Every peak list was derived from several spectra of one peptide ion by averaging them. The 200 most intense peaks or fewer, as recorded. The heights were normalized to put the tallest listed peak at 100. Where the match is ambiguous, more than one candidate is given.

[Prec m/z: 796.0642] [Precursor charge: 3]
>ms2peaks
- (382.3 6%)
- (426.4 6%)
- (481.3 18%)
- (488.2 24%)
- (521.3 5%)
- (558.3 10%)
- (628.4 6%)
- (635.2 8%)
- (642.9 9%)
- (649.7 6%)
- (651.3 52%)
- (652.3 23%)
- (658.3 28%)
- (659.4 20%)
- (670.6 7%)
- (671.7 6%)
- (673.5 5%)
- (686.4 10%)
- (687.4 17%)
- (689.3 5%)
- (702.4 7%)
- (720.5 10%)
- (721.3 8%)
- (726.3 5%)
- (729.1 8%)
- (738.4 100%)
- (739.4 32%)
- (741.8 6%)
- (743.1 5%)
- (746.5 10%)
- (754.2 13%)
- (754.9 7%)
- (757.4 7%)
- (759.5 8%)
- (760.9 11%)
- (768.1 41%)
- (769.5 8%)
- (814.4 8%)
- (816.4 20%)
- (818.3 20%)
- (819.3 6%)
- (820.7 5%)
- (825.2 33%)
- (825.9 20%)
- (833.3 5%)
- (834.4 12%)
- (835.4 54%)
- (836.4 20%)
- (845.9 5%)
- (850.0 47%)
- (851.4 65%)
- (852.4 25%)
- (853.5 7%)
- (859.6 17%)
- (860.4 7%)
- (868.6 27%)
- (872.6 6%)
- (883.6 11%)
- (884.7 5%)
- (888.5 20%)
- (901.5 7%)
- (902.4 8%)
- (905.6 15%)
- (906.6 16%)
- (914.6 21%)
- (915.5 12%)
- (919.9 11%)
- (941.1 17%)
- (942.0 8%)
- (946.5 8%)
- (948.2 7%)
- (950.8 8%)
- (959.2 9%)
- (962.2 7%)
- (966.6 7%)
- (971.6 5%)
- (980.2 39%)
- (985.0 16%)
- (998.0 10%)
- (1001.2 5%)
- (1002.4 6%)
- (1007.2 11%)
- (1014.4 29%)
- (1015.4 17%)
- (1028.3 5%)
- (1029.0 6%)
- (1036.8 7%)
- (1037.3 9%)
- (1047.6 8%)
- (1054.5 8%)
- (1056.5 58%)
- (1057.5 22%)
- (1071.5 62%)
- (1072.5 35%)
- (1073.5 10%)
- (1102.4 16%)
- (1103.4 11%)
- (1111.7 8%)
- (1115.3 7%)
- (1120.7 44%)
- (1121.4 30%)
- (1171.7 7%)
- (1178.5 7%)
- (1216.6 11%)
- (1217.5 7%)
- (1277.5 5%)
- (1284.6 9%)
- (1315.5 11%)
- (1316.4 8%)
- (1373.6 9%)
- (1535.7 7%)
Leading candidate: SINLMEM(ox)PGLNVGYLSYNVQK
Reliability: moderate, 70%
Other candidates: SINLM(ox)EMPGLNVGYLSYNVQK [very weak, 30%]
Assignments for the leading candidate:
- y4, 488.2
- y11(2+), 642.9
- y5, 651.3
- y5 13C, 652.3
- b12(2+), 658.3
- y6, 738.4
- y6 13C, 739.4
- b14-H2O(2+), 759.5
- b7-NH3, 818.3
- b7-NH3 13C, 819.3
- b15(2+), 825.2
- y7-NH3, 834.4
- b7, 835.4
- b7 13C, 836.4
- y15(2+), 850.0
- y7, 851.4
- y7 13C, 852.4
- b16-H2O(2+), 859.6
- b16(2+), 868.6
- y16-H2O(2+), 905.6
- y16(2+), 914.6
- b17-H2O(2+), 941.1
- y17(2+), 980.2
- b18-H2O(2+), 998.0
- b18(2+), 1007.2
- y8, 1014.4
- y8 13C, 1015.4
- b19-H2O(2+), 1047.6
- y9-NH3, 1054.5
- b19(2+), 1056.5
- y9, 1071.5
- y9 13C, 1072.5
- b10, 1102.4
- b10 13C, 1103.4
- b20-H2O(2+), 1111.7
- b20(2+), 1120.7
- b11, 1216.6
- b11 13C, 1217.5
- y11, 1284.6
- b12, 1315.5
- b12 13C, 1316.4
- b14, 1535.7

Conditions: Species: Escherichia coli. Fragmentation method: CID. Fragment masses are of low resolution, good to about 0.5 m/z.